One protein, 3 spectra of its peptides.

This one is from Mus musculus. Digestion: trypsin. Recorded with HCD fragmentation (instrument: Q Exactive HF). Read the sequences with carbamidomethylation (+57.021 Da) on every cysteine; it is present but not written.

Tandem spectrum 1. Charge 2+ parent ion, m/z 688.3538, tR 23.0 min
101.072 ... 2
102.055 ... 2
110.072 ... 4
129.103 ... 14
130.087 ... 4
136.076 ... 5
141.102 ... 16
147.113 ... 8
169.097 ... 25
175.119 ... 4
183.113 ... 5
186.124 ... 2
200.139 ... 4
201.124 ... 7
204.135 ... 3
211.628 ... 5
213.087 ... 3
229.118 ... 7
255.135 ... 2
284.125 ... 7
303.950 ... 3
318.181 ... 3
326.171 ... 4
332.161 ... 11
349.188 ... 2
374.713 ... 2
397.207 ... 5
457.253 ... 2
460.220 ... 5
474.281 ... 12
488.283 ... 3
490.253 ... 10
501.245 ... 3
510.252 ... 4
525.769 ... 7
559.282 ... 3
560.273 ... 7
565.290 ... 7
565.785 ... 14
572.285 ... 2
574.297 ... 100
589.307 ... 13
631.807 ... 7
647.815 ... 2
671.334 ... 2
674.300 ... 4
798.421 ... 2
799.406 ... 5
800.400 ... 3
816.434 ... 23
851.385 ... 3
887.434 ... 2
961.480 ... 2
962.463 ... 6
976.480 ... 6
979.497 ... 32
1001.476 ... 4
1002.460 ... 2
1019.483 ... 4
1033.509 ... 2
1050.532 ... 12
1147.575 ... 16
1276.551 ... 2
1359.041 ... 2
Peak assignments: 147.113: y1, 318.181: y3, 474.281: y4, 589.307: y5, 816.434: y7, 979.497: y8, 490.253: y8^2, 1050.532: y9, 525.769: y9^2, 1147.575: y10, 574.297: y10^2, 631.807: y11^2, 229.118: b2, 326.171: b3, 397.207: b4, 560.273: b5, 129.103: y1-18, 130.087: y1-17, 457.253: y4-17, 572.285: y5-17, 798.421: y7-18, 799.406: y7-17, 961.480: y8-18, 962.463: y8-17, 1033.509: y9-17, 565.290: y10-18^2, 565.785: y10-17^2, 201.124: a2, 141.102: internal-PA-28, 169.097: internal-PA, 213.087: internal-DP, 284.125: internal-DPA, 332.161: internal-PAY, 460.220: internal-PAYQ, 101.072: imm. Q, 136.076: imm. Y
Peptide: LDPAYQVDRGNK (confident)

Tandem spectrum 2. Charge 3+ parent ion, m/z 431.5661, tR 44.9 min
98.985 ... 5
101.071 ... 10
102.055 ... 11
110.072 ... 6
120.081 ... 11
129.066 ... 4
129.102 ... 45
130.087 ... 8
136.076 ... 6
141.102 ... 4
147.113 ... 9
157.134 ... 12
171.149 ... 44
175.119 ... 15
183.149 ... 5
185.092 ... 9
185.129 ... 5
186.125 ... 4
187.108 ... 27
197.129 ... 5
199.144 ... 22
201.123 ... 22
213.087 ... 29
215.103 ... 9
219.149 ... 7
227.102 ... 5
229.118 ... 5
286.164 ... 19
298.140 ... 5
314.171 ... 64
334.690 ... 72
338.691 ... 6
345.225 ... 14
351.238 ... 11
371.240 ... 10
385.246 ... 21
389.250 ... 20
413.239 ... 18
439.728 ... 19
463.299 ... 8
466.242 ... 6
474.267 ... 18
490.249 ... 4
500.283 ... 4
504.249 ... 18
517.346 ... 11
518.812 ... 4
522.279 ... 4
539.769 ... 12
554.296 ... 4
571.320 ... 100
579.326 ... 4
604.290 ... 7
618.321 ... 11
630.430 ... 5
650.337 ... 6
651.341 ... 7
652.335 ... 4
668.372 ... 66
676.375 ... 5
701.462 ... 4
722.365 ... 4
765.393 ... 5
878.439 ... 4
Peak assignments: 175.119: y1, 345.225: y3, 474.267: y4, 571.320: y5, 286.164: y5^2, 668.372: y6, 334.690: y6^2, 199.144: b2, 314.171: b3, 413.239: b4, 722.365: b7, 554.296: y5-17, 651.341: y6-17, 765.393: y7-18, 171.149: a2, 385.246: a4, 185.092: internal-PD-28, 187.108: internal-VD-28, 197.129: internal-VP, 213.087: internal-PD, 215.103: internal-VD, 227.102: internal-PE, 298.140: internal-PEA, 102.055: imm. E
Peptide: VVDVPDPPEAVR (confident)

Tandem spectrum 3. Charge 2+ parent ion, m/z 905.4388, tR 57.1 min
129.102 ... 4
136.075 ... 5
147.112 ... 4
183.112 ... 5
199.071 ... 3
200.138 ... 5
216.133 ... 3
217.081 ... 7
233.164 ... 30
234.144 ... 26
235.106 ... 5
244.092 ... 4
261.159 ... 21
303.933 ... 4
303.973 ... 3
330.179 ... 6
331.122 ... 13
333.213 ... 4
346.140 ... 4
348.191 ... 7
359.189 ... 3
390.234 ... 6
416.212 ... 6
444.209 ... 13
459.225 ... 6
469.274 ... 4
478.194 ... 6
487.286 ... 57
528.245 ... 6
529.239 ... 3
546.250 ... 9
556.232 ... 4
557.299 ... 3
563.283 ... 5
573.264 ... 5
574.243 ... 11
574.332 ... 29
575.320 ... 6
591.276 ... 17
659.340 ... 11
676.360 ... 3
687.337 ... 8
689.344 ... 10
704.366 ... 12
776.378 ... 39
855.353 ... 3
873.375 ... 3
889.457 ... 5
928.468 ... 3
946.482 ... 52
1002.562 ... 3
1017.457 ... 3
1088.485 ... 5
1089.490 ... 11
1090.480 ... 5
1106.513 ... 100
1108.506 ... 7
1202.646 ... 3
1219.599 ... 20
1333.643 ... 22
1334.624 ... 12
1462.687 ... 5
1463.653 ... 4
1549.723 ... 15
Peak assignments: 147.112: y1, 234.144: y2, 333.213: y3, 390.234: y4, 487.286: y5, 689.344: y7, 776.378: y8, 889.457: y9, 946.482: y10, 1106.513: y11, 1219.599: y12, 1333.643: y13, 1462.687: y14, 1549.723: y15, 261.159: b2, 348.191: b3, 591.276: b5, 704.366: b6, 129.102: y1-18, 216.133: y2-18, 469.274: y5-18, 557.299: y6-17, 928.468: y10-18, 1089.490: y11-17, 330.179: b3-18, 459.225: b4-18, 573.264: b5-18, 574.243: b5-17, 687.337: b6-17, 1017.457: b9-17, 233.164: a2, 563.283: a5, 199.071: internal-SE-18, 217.081: internal-SE, 235.106: internal-FS, 244.092: internal-EN, 331.122: internal-SEN, 444.209: internal-SENI, 478.194: internal-FSEN
Peptide: IFSENICGLSDSPGVSK (confident)

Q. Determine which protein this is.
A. Myosin-binding protein C, fast-type (Mybpc2, Q5XKE0).

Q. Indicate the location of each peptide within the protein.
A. LDPAYQVDRGNK (257-268), VVDVPDPPEAVR (630-641), IFSENICGLSDSPGVSK (1001-1017).

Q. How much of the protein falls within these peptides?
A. Together they cover 41 out of 1136 residues (4%).